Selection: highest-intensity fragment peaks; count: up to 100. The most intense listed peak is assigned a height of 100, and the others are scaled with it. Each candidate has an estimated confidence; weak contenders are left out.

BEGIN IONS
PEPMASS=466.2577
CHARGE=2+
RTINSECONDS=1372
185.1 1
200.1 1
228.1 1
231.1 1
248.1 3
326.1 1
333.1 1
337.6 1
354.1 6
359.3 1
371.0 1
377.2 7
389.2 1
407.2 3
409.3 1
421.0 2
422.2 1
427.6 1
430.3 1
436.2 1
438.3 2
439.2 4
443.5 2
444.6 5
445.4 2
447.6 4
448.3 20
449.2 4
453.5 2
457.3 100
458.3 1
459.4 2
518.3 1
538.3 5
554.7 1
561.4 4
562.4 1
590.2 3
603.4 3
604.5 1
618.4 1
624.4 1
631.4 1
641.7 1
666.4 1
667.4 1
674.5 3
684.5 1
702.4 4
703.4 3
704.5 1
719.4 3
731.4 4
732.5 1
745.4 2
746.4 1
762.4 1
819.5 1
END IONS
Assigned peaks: y2 +TK 248.1, y3 +E 377.2, y4 +A 448.3, y5 +L 561.4, y6 +L 674.5, b3-NH3 354.1, b5-NH3 538.3, prec-H2O^2 457.3, y4 iso1 449.2, y5 iso1 562.4
Ranking: {"QELLAETK": "almost certain"}
Mods: none; Molecular formula: C40H70N10O15; Monoisotopic mass: 930.5022 Da; Precursor error: -1.5 ppm; Observed mass: 930.501 Da; Order not shown by the fragments: Q1-E2, T7-K8

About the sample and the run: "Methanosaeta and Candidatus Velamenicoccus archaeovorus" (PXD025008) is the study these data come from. Conditions of this sample: run type: fraction series; organism: Methanosaeta and Candidatus Velamenicoccus archaeovorus (enrichment culture); material: cells; medium: methanogenic medium with limonene as carbon source; extract: 10 000 S pellet (10kS cells); fraction: gel slice 01. Protein cleavage by trypsin. Peptides were fragmented with CID and the spectra were recorded on LTQ Orbitrap Velos. Low-resolution MS/MS; allow 0.5 m/z on fragment masses.